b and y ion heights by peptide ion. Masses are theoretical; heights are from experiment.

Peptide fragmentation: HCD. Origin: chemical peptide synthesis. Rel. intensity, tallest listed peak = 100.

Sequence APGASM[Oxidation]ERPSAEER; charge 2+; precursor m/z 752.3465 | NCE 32
<pre>
175.119|41% <y1>
226.119|10% <b3>
297.156|11% <b4>
304.162|100% <y2>
422.717|10% <y7^2>
487.239|11% <y8^2>
668.302|20% <y12^2>
688.326|18% <y6>
844.427|8% <y7>
1200.531|35% <b12>
1329.574|20% <b13>
</pre>

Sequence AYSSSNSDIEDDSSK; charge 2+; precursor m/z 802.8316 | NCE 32
<pre>
147.113|8% <y1>
234.145|13% <y2>
235.108|95% <b2>
321.177|33% <y3>
322.140|31% <b3>
409.172|1% <b4>
436.204|36% <y4>
496.204|2% <b5>
498.212|1% <y9^2>
551.231|55% <y5>
598.749|1% <y11^2>
610.247|4% <b6>
680.273|93% <y6>
685.781|1% <y13^2>
697.279|1% <b7>
767.313|5% <y14^2>
793.357|61% <y7>
812.306|1% <b8>
908.384|62% <y8>
995.416|82% <y9>
1109.459|59% <y10>
1196.491|71% <y11>
1283.523|58% <y12>
1370.555|100% <y13>
</pre>

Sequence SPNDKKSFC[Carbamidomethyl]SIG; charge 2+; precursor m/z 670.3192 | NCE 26
<pre>
185.092|10% <b2>
189.123|4% <y2>
276.155|3% <y3>
299.135|2% <b3>
414.162|17% <b4>
436.186|5% <y4>
532.745|30% <b9^2>
542.257|7% <b5>
576.261|48% <b10^2>
578.277|20% <y10^2>
626.803|25% <y11^2>
632.803|100% <b11^2>
757.384|4% <b7>
798.381|10% <y7>
904.452|9% <b8>
926.476|14% <y8>
1041.503|8% <y9>
1064.483|12% <b9>
1151.515|7% <b10>
1155.546|10% <y10>
</pre>

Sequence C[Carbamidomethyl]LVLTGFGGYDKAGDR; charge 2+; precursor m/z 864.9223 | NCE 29
<pre>
175.119|10% <y1>
274.122|54% <b2>
347.167|8% <y3>
373.190|76% <b3>
418.204|7% <y4>
486.274|9% <b4>
546.299|17% <y5>
571.765|3% <y11^2>
587.322|3% <b5>
622.289|37% <y12^2>
661.326|4% <y6>
678.831|19% <y13^2>
728.365|22% <y14^2>
824.390|3% <y7>
881.411|12% <y8>
938.433|35% <y9>
1085.501|18% <y10>
1142.522|59% <y11>
1243.570|100% <y12>
1356.654|38% <y13>
1455.723|13% <y14>
</pre>

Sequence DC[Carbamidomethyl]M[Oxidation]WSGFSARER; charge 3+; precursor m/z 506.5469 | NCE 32
<pre>
175.119|16% <y1>
266.154|1% <y4^2>
276.065|18% <b2>
304.162|2% <y2>
309.670|3% <y5^2>
383.204|2% <y6^2>
411.714|21% <y7^2>
423.100|7% <b3>
455.230|65% <y8^2>
548.270|100% <y9^2>
618.332|1% <y5>
621.788|45% <y10^2>
822.422|1% <y7>
909.454|2% <y8>
</pre>